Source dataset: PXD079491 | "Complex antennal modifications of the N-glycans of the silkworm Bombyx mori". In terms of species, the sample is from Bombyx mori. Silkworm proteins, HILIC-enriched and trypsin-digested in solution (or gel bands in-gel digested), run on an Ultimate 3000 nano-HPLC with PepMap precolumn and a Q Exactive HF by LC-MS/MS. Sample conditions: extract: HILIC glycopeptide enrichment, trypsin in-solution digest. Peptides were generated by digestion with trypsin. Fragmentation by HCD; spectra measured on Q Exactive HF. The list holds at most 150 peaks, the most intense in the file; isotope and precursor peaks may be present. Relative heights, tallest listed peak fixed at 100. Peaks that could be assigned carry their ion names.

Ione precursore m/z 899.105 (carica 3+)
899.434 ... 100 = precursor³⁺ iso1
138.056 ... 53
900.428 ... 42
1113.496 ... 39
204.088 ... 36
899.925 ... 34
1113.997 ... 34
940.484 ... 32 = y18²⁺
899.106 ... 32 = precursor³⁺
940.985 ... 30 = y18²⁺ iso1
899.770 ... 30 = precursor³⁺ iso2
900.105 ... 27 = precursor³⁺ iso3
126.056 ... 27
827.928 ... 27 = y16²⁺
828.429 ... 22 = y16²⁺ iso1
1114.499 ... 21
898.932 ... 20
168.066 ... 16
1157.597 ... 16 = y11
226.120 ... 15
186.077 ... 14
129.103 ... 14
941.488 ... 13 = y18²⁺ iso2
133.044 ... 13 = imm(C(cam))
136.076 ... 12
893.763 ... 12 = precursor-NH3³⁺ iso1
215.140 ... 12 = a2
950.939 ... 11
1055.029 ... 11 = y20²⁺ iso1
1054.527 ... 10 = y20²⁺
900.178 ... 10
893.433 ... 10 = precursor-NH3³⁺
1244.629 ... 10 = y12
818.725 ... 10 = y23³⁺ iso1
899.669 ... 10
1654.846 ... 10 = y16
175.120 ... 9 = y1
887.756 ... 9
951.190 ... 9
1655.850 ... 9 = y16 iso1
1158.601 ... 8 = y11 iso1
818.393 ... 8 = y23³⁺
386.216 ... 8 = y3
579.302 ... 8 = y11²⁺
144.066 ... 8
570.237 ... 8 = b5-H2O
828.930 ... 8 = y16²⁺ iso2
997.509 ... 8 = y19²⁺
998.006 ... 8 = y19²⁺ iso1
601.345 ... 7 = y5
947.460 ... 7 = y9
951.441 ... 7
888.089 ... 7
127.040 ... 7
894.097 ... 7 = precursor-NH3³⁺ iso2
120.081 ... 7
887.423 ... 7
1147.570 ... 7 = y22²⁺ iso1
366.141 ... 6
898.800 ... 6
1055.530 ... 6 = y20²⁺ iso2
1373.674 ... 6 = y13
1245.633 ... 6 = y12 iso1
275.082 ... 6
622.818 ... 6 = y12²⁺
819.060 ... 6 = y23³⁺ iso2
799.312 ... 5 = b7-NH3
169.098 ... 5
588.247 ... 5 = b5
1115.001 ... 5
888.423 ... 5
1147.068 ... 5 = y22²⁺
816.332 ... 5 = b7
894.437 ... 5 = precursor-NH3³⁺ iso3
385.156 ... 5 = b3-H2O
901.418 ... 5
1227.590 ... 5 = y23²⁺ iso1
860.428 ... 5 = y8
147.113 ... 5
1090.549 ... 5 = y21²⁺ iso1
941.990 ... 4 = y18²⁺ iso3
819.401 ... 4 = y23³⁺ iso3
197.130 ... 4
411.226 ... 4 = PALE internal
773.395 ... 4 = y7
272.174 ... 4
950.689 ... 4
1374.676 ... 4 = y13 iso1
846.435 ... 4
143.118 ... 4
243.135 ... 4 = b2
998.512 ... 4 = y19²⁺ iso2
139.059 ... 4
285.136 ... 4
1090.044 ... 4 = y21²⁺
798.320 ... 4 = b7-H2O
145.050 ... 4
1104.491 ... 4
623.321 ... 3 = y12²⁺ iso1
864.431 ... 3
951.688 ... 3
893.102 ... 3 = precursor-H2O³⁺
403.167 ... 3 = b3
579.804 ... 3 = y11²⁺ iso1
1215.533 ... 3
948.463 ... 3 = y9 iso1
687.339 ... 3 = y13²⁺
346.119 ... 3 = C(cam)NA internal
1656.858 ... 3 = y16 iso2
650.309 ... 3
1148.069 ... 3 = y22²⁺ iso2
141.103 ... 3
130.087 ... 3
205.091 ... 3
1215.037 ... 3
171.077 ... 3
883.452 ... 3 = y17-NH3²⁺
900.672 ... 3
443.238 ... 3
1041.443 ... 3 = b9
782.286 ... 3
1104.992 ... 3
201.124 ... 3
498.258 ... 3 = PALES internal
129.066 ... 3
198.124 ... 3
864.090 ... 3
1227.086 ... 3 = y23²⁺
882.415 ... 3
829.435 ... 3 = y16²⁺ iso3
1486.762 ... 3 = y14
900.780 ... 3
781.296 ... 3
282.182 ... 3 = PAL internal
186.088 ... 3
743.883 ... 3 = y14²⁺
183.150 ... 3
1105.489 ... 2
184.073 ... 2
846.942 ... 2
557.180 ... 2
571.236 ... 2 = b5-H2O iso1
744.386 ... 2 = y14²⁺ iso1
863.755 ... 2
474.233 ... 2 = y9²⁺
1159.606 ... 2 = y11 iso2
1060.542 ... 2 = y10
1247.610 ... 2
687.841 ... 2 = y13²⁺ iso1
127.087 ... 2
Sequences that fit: {"EIC(cam)NANNPQPALESPLSSGDSKPNR": "confident"}
Elemental formula: C110H179N35O42S | Calculated monoisotopic mass: 2694.2668 Da | Cleavages seen: 18 of 24 | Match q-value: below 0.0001 | Residues the ladder does not order: E1-I2, P8-Q9, P10-A11, G19-D20, S21-K22, P23-N24